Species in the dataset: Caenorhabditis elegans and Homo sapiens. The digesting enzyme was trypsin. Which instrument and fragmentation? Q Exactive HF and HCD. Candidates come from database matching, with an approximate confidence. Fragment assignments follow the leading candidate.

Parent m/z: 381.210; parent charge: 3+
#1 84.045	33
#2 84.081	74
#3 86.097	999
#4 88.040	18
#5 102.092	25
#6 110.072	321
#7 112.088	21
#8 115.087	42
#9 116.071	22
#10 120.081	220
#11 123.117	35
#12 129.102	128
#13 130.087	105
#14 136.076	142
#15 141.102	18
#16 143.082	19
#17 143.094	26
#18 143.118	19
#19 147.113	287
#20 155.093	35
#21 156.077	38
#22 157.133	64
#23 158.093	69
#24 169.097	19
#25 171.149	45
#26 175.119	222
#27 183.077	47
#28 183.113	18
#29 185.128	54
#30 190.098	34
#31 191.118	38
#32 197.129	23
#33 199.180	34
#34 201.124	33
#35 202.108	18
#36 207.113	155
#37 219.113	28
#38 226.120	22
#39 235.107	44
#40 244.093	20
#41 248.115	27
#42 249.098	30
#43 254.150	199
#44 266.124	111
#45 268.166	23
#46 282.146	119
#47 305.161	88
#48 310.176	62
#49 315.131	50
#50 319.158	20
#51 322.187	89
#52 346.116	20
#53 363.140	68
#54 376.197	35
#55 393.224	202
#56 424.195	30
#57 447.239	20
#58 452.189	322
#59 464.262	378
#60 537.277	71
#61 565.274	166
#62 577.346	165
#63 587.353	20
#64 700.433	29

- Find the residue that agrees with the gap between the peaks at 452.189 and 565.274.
  Observed 113.085, residue mass 113.084, matched to leucine or isoleucine (L/I).

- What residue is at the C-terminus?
  Residue: arginine (R).

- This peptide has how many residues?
  Length: 10 residues.

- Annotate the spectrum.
  imm Q-NH3 (84.045) | imm L/I (86.097) | imm D (88.040) | imm H (110.072) | imm R-NH3 (112.088) | AA-CO internal (115.087) | imm F (120.081) | AA internal (143.082) | AI-CO internal (157.133) | y1-NH3 (158.093) | y1 (175.119) | AI internal (185.128) | AF-CO internal (191.118) | AF internal (219.113) | QD internal (244.093) | b2-H2O (248.115) | b2-NH3 (249.098) | b2 (266.124) | y2-NH3 (305.161) | QDA internal (315.131) | y2 (322.187) | b3-H2O (363.140) | y3-NH3 (376.197) | y3 (393.224) | a4 (424.195) | y4-NH3 (447.239) | b4 (452.189) | y4 (464.262) | a5 (537.277) | b5 (565.274) | y5 (577.346)

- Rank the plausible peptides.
  #1 HQDAILAAFR, 99%

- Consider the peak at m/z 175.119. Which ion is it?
  The ion y1 accounts for m/z 175.119: the last residue (R), charge 1+.

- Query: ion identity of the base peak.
  It is imm L/I at m/z 86.097: the immonium ion of leucine or isoleucine.